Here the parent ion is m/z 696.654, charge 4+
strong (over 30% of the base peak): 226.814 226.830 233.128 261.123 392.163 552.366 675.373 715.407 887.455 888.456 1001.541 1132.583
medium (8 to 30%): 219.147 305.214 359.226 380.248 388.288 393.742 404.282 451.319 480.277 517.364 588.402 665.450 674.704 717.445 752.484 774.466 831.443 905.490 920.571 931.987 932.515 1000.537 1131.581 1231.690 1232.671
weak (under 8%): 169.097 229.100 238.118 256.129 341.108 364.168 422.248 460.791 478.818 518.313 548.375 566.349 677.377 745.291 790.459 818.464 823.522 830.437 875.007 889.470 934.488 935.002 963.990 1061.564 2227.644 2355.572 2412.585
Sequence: (+304.21)-VLAEGNADEK(+304.21)LDPASLTK(+304.21) 99%
PTMs: a TMTpro tag on the N-terminus, a TMTpro tag on K10 and a TMTpro tag on K18
Backbone bonds with an ion: 13 of 17
Observed mass: 2782.587 Da
Assignments: 451.319 is y1 +K(+304.21); 552.366 is y2 +T; 665.450 is y3 +L; 752.484 is y4 +S; 823.522 is y5 +A; 920.571 is y6 +P; 460.791 is y6(2+); 404.282 is b1 +(+304.21)-V; 517.364 is b2 +L; 588.402 is b3 +A; 717.445 is b4 +E; 774.466 is b5 +G; 818.464 is b10(2+); 875.007 is b11(2+) +L; 932.515 is b12(2+) +D; 238.118 is int PAS-H2O; 256.129 is int PAS; 677.377 is int DEK(+304.21); 790.459 is int DEK(+304.21)L; 305.214 is cleaved tag

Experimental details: Enzymatic digestion was performed using trypsin. Instrument for these spectra: Orbitrap Fusion Lumos.